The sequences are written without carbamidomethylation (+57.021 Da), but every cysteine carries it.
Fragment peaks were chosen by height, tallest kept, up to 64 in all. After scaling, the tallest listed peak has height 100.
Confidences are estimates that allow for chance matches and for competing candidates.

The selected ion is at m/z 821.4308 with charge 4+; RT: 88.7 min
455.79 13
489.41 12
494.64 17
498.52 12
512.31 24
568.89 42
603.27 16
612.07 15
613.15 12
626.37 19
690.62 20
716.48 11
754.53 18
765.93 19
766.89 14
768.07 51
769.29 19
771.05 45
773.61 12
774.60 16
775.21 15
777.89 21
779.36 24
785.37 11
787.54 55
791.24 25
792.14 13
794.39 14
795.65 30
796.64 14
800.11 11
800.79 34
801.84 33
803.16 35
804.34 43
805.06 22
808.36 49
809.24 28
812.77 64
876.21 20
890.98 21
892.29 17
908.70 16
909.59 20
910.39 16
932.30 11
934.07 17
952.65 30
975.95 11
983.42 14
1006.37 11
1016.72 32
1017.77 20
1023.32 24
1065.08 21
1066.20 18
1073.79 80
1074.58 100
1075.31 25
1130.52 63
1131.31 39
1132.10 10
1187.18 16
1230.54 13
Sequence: IRVENPNSLLDQSTALLTLWVDREGEN[Deamidated]AK
Chance of being right: 0.65
Lower-ranked matches: IRVENPNSLLDQ[Deamidated]STALLTLWVDREGENAK (0.05)
Peak assignments, taking the likeliest candidate:
455.79 13 b8^2
489.41 12 ?
494.64 17 ?
498.52 12 ?
512.31 24 b9^2
568.89 42 b10^2
603.27 16 ?
612.07 15 ?
613.15 12 ?
626.37 19 b11^2
690.62 20 b12^2
716.48 11 ?
754.53 18 ?
765.93 19 ?
766.89 14 ?
768.07 51 ?
769.29 19 ?
771.05 45 ?
773.61 12 ?
774.60 16 ?
775.21 15 ?
777.89 21 ?
779.36 24 ?
785.37 11 ?
787.54 55 ?
791.24 25 ?
792.14 13 ?
794.39 14 ?
795.65 30 ?
796.64 14 ?
800.11 11 ?
800.79 34 ?
801.84 33 ?
803.16 35 ?
804.34 43 y7
805.06 22 ?
808.36 49 ?
809.24 28 ?
812.77 64 ?
876.21 20 ?
890.98 21 ?
892.29 17 ?
908.70 16 ?
909.59 20 ?
910.39 16 ?
932.30 11 ?
934.07 17 ?
952.65 30 y17^2
975.95 11 ?
983.42 14 ?
1006.37 11 ?
1016.72 32 y18^2
1017.77 20 ?
1023.32 24 ?
1065.08 21 ?
1066.20 18 ?
1073.79 80 y19^2
1074.58 100 ?
1075.31 25 ?
1130.52 63 y20^2
1131.31 39 ?
1132.10 10 ?
1187.18 16 y21^2
1230.54 13 y22^2

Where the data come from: The enzyme used for digestion was trypsin. Spectra were acquired by CID fragmentation. The fragment scans are low resolution (about ±0.5 m/z).